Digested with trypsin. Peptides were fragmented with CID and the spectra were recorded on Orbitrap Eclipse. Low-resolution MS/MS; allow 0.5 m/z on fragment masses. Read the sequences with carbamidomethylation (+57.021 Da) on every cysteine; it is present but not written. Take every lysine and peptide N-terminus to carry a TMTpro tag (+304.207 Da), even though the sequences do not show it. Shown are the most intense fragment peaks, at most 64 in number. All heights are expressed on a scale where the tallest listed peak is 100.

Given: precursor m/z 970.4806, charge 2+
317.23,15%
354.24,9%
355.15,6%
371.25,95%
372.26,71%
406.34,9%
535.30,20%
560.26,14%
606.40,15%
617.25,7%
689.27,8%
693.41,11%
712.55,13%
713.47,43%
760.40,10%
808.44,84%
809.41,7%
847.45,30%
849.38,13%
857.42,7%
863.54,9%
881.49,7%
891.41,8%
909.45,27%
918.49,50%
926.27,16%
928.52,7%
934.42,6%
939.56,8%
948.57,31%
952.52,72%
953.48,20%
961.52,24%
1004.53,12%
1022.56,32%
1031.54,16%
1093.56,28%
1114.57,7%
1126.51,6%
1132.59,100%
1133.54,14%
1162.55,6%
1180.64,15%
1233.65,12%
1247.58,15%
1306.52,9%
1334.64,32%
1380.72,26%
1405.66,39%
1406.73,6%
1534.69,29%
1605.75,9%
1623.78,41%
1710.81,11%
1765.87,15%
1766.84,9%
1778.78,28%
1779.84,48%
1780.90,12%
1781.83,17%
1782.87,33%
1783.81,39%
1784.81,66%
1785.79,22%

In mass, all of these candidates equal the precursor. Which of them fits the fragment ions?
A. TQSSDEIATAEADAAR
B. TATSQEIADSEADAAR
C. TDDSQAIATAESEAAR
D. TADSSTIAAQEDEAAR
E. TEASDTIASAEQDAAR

E.

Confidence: confident, 99%
Ions assigned: {"317.23": "y3", "406.34": "b1", "535.30": "b2", "560.26": "y5", "606.40": "b3", "689.27": "y6", "693.41": "b4", "760.40": "y7", "808.44": "b5", "809.41": "b5+i", "847.45": "y8", "881.49": "a6", "891.41": "b6-18", "909.45": "b6", "918.49": "y9", "961.52": "p-18(2+)", "1004.53": "b7-18", "1022.56": "b7", "1031.54": "y10", "1093.56": "b8", "1114.57": "y11-18", "1132.59": "y11", "1133.54": "y11+i", "1162.55": "b9-18", "1180.64": "b9", "1233.65": "b10-18", "1247.58": "y12", "1334.64": "y13", "1380.72": "b11", "1405.66": "y14", "1406.73": "y14+i", "1534.69": "y15", "1605.75": "b13-18", "1623.78": "b13", "1765.87": "b15", "1766.84": "b15+i"}